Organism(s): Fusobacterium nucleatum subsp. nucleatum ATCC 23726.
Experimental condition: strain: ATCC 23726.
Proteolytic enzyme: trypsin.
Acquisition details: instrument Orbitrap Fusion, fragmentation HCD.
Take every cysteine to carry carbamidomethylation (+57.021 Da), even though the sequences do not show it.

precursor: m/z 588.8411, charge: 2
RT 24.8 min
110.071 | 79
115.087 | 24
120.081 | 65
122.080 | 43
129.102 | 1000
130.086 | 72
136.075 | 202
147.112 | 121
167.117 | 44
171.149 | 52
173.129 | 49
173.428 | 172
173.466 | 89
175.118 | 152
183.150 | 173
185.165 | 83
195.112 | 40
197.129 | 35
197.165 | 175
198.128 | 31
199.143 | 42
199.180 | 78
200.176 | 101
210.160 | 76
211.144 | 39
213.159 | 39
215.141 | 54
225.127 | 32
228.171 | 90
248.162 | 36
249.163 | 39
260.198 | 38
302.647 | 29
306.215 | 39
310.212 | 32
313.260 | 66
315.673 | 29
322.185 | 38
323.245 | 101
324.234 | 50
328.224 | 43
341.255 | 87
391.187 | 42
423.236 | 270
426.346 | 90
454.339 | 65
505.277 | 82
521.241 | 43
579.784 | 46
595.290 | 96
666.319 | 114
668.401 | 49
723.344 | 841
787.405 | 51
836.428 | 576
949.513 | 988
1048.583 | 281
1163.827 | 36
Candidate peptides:
1. KVLLGAGDTFR	almost certain
Mods: none
Calculated monoisotopic mass: 1175.6663 Da
Mass error: +1.2 ppm
Explained intensity: 57%
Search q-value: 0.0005
Taxon: Fusobacterium nucleatum
Labelled peaks:
mz,ion
120.081,immonium F
175.118,y1
185.165,internal-VL-CO
200.176,a2
210.160,b2-H2O
211.144,b2-NH3
213.159,internal-VL
228.171,b2
313.260,a3
322.185,y2
323.245,b3-H2O
341.255,b3
423.236,y3
426.346,a4
454.339,b4
521.241,y4-NH3
595.290,y5
666.319,y6
723.344,y7
836.428,y8
949.513,y9
1048.583,y10